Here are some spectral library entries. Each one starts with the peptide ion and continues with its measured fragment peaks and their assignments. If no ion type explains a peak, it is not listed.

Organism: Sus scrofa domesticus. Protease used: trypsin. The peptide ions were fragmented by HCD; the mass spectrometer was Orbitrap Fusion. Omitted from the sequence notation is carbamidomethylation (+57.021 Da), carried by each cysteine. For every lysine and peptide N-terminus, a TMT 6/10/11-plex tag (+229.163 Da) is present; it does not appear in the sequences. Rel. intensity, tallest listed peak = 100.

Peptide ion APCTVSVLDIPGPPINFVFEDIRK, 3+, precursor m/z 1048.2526
m/z=155.08; rel_int=19; label=internal PG,
m/z=159.11; rel_int=12; label=internal VS-CO,
m/z=187.11; rel_int=12; label=internal VS,
m/z=201.12; rel_int=8; label=internal TV,
m/z=230.17; rel_int=66; label=intact tag,
m/z=252.13; rel_int=11; label=internal PGP,
m/z=258.09; rel_int=13; label=internal PC,
m/z=273.21; rel_int=28; label=a1,
m/z=301.21; rel_int=58; label=b1,
m/z=308.20; rel_int=9; label=internal PPI,
m/z=323.23; rel_int=39; label=y3++,
m/z=328.19; rel_int=9; label=internal VLD,
m/z=341.13; rel_int=9; label=internal PCT-H2O,
m/z=349.19; rel_int=7; label=internal PGPP,
m/z=359.14; rel_int=13; label=internal PCT,
m/z=376.28; rel_int=24; label=y1,
m/z=422.24; rel_int=8; label=internal PPIN,
m/z=458.21; rel_int=8; label=internal PCTV,
m/z=462.27; rel_int=11; label=internal PGPPI,
m/z=558.29; rel_int=17; label=b3,
m/z=569.31; rel_int=7; label=internal PPINF,
m/z=631.34; rel_int=9; label=a4,
m/z=641.33; rel_int=9; label=b4-H2O,
m/z=645.46; rel_int=67; label=y3,
m/z=659.34; rel_int=41; label=b4,
m/z=698.89; rel_int=8; label=y9++,
m/z=730.41; rel_int=13; label=a5,
m/z=758.41; rel_int=47; label=b5,
m/z=760.49; rel_int=9; label=y4,
m/z=803.96; rel_int=12; label=y11++,
m/z=827.43; rel_int=34; label=b6-H2O,
m/z=843.97; rel_int=13; label=y12-NH3++,
m/z=845.44; rel_int=45; label=b6,
m/z=852.49; rel_int=69; label=y12++,
m/z=881.00; rel_int=22; label=y13++,
m/z=916.51; rel_int=11; label=a7,
m/z=921.01; rel_int=12; label=y14-NH3++,
m/z=926.49; rel_int=10; label=b7-H2O,
m/z=929.52; rel_int=100; label=y14++,
m/z=944.51; rel_int=32; label=b7,
m/z=986.07; rel_int=14; label=y15++,
m/z=986.57; rel_int=19; label=y15++ isotope,
m/z=1019.57; rel_int=6; label=y6-NH3,
m/z=1036.60; rel_int=18; label=y6,
m/z=1057.59; rel_int=12; label=b8,
m/z=1135.66; rel_int=11; label=y7,
m/z=1172.61; rel_int=93; label=b9,
m/z=1282.73; rel_int=8; label=y8,
m/z=1285.70; rel_int=17; label=b10,
m/z=1396.77; rel_int=11; label=y9
Match probability: 0.99

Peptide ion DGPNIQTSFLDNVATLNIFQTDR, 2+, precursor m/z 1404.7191
m/z=120.08; rel_int=8; label=immonium F,
m/z=175.12; rel_int=50; label=y1,
m/z=230.17; rel_int=100; label=intact tag,
m/z=345.20; rel_int=48; label=b1,
m/z=391.20; rel_int=10; label=y3,
m/z=402.22; rel_int=22; label=b2,
m/z=519.25; rel_int=9; label=y4,
m/z=585.32; rel_int=14; label=a4,
m/z=613.31; rel_int=50; label=b4,
m/z=666.32; rel_int=22; label=y5,
m/z=698.40; rel_int=42; label=a5,
m/z=726.40; rel_int=30; label=b5,
m/z=779.40; rel_int=10; label=y6,
m/z=854.46; rel_int=23; label=b6,
m/z=893.45; rel_int=13; label=y7,
m/z=1391.72; rel_int=13; label=y12
Match probability: 0.99

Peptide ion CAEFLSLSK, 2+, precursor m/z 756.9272
m/z=120.08; rel_int=4; label=immonium F,
m/z=230.17; rel_int=100; label=intact tag,
m/z=362.21; rel_int=15; label=a1,
m/z=376.28; rel_int=34; label=y1,
m/z=390.20; rel_int=28; label=b1,
m/z=433.24; rel_int=8; label=a2,
m/z=461.24; rel_int=12; label=b2,
m/z=463.31; rel_int=26; label=y2,
m/z=562.28; rel_int=13; label=a3,
m/z=576.39; rel_int=13; label=y3,
m/z=590.28; rel_int=35; label=b3,
m/z=663.42; rel_int=24; label=y4,
m/z=709.35; rel_int=5; label=a4,
m/z=737.35; rel_int=30; label=b4,
m/z=747.92; rel_int=9; label=p-H2O++,
m/z=776.51; rel_int=12; label=y5,
m/z=850.43; rel_int=23; label=b5,
m/z=919.45; rel_int=6; label=b6-H2O,
m/z=923.58; rel_int=16; label=y6,
m/z=937.46; rel_int=12; label=b6,
m/z=1050.55; rel_int=5; label=b7,
m/z=1051.55; rel_int=6; label=b7 isotope,
m/z=1052.61; rel_int=6; label=y7,
m/z=1123.65; rel_int=7; label=y8,
m/z=1137.58; rel_int=4; label=b8
Match probability: 0.99